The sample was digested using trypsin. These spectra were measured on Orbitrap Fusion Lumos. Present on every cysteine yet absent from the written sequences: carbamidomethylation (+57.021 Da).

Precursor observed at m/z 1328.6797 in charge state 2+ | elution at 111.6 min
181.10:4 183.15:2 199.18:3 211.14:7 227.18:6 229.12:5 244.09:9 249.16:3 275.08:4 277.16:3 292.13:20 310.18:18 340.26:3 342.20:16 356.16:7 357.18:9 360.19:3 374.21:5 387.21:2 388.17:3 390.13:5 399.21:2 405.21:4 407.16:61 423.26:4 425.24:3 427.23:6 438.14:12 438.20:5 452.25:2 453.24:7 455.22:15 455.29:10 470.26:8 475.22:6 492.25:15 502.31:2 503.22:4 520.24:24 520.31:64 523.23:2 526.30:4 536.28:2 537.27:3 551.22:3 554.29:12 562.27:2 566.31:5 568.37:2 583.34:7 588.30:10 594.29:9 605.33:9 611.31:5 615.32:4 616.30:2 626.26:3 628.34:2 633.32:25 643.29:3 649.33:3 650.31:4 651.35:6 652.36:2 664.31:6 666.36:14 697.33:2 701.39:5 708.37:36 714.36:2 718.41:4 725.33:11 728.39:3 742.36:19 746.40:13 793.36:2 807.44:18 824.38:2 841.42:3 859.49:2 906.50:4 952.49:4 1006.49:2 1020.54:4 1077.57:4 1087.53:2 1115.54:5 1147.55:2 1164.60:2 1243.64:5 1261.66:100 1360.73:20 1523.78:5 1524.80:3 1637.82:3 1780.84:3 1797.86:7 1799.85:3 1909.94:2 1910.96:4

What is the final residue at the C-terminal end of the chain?
Lysine, i.e. K.

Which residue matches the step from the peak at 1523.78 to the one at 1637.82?
Peak-to-peak difference 114.04; matches asparagine (N), residue mass 114.04.

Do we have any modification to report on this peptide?
No.

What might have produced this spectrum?
YQDIILICNYVPSGNVVGMPLYK
Probability: 99%

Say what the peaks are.
183.15	internal PL-CO
199.18	internal II-CO
211.14	internal PL
227.18	internal II
229.12	internal DI
244.09	internal QD
249.16	internal LY-CO
275.08	internal CN
277.16	internal LY
292.13	b2
310.18	y2
340.26	internal IIL
342.20	internal DII
356.16	internal PSGN
357.18	internal QDI
360.19	internal YVP
374.21	internal PLY
387.21	internal LIC
388.17	internal ICN
390.13	b3-NH3
399.21	internal GMPL
407.16	b3
423.26	y3
438.14	internal CNY
455.22	internal PSGNV
455.29	internal DIIL
470.26	internal QDII
492.25	a4
503.22	b4-NH3
520.24	b4
520.31	y4
551.22	internal ICNY
554.29	internal PSGNVV
605.33	a5
615.32	b5-H2O
616.30	b5-NH3
633.32	b5
651.35	y5
708.37	y6
718.41	a6
728.39	b6-H2O
746.40	b6
807.44	y7
859.49	b7
906.50	y8
1020.54	y9
1077.57	y10
1115.54	b9-H2O
1164.60	y11
1243.64	y12-H2O
1261.66	y12
1360.73	y13
1523.78	y14
1637.82	y15
1780.84	y16-NH3
1797.86	y16
1910.96	y17